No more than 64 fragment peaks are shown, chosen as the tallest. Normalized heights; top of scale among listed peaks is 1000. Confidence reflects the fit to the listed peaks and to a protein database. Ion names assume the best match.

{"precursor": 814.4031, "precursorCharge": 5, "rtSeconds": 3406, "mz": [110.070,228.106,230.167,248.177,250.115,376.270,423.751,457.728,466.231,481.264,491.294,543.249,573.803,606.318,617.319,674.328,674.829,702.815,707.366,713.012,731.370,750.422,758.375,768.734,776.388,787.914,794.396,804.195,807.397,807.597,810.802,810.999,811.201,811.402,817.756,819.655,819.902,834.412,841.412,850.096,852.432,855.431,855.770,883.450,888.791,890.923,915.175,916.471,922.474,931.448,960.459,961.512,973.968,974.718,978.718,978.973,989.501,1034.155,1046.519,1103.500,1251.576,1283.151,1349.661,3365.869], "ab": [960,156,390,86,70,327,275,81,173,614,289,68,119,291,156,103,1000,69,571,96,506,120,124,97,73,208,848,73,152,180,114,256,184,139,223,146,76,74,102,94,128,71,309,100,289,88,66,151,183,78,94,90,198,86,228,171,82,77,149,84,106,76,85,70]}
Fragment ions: 376.27: y1, 491.29: y2, 606.32: y3, 707.37: y4, 794.40: y5, 931.45: y6, 466.23: y6++, 1103.50: y8, 702.82: y11++, 423.75: b4++, 961.51: b5, 481.26: b5++, 573.80: b7++, 617.32: b8++, 674.83: b9++, 731.37: b10++, 787.91: b11++, 852.43: b12++, 973.97: b14++, 768.73: b15+++, 817.76: b16+++, 1283.15: b17++, 855.77: b17+++, 888.79: b18+++, 922.47: b19+++, 1046.52: b23+++, 776.39: y5-H2O, 543.25: y8-H2O++, 810.80: parent-H2O^5, 811.00: parent-NH3^5, 110.07: immonium H, 230.17: tag ion, 811.20: parent-NH3^5 M+1, 811.40: parent-NH3^5 M+2
Matches:
- [TMT6plex]-SGK[TMT6plex]DDANSDILEQDK[TMT6plex]FNVTAEGDHSTDDK[TMT6plex] 99%
Calculated mass: 4067.0379 Da
Precursor mass error: -14.4 ppm
Share of listed intensity explained: 75%
Organism: Mus musculus
Measured neutral mass: 4066.979 Da
Order taken from the database: S1-D4, A6-N7, Q13-D14, A20-E21, G22-D23

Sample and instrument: The analysed material came from Mus musculus. The sample: run type: fraction series; material: striatum; mixed conditions: vehicle + L-dopa and sitagliptin + L-dopa; fraction: fraction 07. For digestion, trypsin was used. MS instrument: Orbitrap Exploris 240 | fragmentation: HCD.